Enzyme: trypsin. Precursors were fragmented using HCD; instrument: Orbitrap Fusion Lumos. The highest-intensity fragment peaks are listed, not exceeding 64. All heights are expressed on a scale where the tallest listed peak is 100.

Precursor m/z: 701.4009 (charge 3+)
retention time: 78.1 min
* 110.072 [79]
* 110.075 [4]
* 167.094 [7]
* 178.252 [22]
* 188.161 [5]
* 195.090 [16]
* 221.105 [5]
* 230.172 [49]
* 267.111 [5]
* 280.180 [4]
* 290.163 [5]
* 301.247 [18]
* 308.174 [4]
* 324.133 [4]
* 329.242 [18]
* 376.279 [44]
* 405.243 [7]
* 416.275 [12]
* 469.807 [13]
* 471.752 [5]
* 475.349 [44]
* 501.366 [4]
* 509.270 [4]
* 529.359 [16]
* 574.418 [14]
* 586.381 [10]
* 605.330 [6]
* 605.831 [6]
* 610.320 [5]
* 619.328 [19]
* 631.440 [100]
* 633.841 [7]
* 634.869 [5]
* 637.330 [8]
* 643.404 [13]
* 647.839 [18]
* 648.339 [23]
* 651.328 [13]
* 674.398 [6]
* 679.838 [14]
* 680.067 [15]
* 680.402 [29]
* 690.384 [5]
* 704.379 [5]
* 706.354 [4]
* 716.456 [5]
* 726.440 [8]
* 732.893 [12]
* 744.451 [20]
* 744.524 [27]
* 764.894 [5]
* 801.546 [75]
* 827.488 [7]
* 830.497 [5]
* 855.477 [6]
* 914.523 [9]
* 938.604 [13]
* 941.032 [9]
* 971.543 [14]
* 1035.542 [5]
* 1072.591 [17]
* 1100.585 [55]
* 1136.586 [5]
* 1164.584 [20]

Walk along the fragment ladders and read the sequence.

Converting the precursor at m/z 701.4009 (3+) to neutral mass gives 2101.181 Da.

The y ladder begins at 19.018 (water plus a proton) and is read from the C-terminus:
y1 376.279: +357.261 = K(+229.16)
y2 475.349: +99.070 = V
y3 574.418: +99.069 = V
y4 631.440: +57.022 = G
y5 744.524: +113.084 = L/I
y6 801.546: +57.022 = G
y7 938.604: +137.058 = H
End of the y ladder to MH+: 1163.58 = a stretch that the mass alone does not identify

b ladder as read from the N-terminus, with a proton (1.007) as the base:
b1 329.242: +328.235 = V with the terminal +229.16
b2 416.275: +87.033 = S
b3 529.359: +113.084 = L/I
b4 586.381: +57.022 = G
b5 643.404: +57.023 = G
b6 744.451: +101.047 = T
b? 1035.542: +291.091 = maybe C(+57.02) + M; order not shown
b? 1164.584: +129.042 = E

So far the sequence reads (tmt)-VSLGGT<gap 291.091>EHGLGVVK(tmt), with masses in place of the unread parts. L stands for leucine or isoleucine, which have the same mass.

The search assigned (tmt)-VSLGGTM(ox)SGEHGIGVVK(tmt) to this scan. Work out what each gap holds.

Gap 291.091 -> M(ox)SG (291.089)
Peptide mass: 2101.161 Da (calculated).

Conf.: 99%
Peak identities:
imm(H)	110.072
internal HG-CO	167.094
internal HG	195.090
intact tag	230.172
internal EH	267.111
a1	301.247
internal HGI	308.174
internal GEH	324.133
b1	329.242
y1	376.279
b2	416.275
y7^2+	469.807
y2	475.349
a3	501.366
b3	529.359
y3	574.418
b4	586.381
y4	631.440
b5	643.404
b11^2+	651.328
b12^2+	679.838
prec-CH4SO^3+	680.067
prec-CH4SO^3+ isotope	680.402
a6	716.456
b6-H2O	726.440
b6	744.451
y5	744.524
b14^2+	764.894
y6	801.546
b7-CH4SO	827.488
b8-CH4SO	914.523
y7	938.604
b9-CH4SO	971.543
b9	1035.542
b10-CH4SO	1100.585
a10	1136.586
b10	1164.584